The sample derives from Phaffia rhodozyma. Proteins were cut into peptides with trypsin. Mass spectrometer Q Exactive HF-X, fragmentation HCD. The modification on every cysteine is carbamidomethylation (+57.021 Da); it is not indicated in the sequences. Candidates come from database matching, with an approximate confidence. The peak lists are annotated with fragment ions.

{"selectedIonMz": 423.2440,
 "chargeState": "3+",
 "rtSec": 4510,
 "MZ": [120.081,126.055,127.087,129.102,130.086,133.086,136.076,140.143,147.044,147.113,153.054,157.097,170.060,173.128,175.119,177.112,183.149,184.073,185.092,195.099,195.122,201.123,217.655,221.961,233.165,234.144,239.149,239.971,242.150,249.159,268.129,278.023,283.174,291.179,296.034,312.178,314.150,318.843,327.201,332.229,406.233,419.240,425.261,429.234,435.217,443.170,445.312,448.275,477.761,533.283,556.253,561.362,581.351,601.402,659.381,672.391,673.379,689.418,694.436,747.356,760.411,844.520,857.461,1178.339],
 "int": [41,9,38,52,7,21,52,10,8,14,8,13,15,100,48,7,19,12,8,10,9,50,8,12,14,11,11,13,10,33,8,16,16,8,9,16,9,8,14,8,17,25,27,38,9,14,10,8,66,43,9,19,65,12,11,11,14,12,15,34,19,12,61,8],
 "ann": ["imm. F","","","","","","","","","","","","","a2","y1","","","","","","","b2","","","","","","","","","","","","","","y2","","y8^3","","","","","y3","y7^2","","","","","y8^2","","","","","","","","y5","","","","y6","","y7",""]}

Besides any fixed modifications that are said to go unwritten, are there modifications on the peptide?
No.

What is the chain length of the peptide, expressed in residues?
It has 11 residues.

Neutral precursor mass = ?
1266.710 Da, calculated as (m/z − 1.00728) × 3.

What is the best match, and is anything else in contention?
SLLPPSTFLHR (confidence 0.99)